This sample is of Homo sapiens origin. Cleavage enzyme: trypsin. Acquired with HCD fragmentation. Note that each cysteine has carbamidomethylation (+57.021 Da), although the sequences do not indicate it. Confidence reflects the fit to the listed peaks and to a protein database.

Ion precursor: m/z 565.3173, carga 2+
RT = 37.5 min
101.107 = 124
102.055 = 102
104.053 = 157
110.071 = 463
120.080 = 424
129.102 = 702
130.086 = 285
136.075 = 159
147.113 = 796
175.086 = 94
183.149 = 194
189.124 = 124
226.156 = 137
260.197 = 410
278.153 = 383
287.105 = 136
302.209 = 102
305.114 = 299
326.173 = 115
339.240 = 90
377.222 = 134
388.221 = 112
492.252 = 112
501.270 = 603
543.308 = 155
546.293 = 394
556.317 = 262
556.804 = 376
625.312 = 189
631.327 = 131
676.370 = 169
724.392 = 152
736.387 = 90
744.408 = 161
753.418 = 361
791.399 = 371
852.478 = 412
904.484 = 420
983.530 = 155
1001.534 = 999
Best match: KPLN[Deamidated]ALDVMK
Estimated confidence: 99%
Modifications: deamidation on N4
Elemental formula: C50H88N12O15S
Calculated monoisotopic mass: 1128.6213 Da
Error: -1.1 ppm
Matched intensity: 66%
Neutral mass: 1128.620 Da
Order taken from the database: A5-L6
Assigned peaks:
101.107 = 124 [a1]
102.055 = 102 [n/a]
104.053 = 157 [imm. M]
110.071 = 463 [n/a]
120.080 = 424 [n/a]
129.102 = 702 [y1-H2O]
130.086 = 285 [y1-NH3]
136.075 = 159 [n/a]
147.113 = 796 [y1]
175.086 = 94 [n/a]
183.149 = 194 [n/a]
189.124 = 124 [n/a]
226.156 = 137 [b2]
260.197 = 410 [n/a]
278.153 = 383 [y2]
287.105 = 136 [n/a]
302.209 = 102 [n/a]
305.114 = 299 [n/a]
326.173 = 115 [int(PLN[Deamidated])]
339.240 = 90 [b3]
377.222 = 134 [y3]
388.221 = 112 [n/a]
492.252 = 112 [y4]
501.270 = 603 [y9++]
543.308 = 155 [n/a]
546.293 = 394 [n/a]
556.317 = 262 [precursor-H2O++]
556.804 = 376 [precursor-NH3++]
625.312 = 189 [n/a]
631.327 = 131 [n/a]
676.370 = 169 [y6]
724.392 = 152 [n/a]
736.387 = 90 [b7-NH3]
744.408 = 161 [n/a]
753.418 = 361 [b7]
791.399 = 371 [y7]
852.478 = 412 [b8]
904.484 = 420 [y8]
983.530 = 155 [b9]
1001.534 = 999 [y9]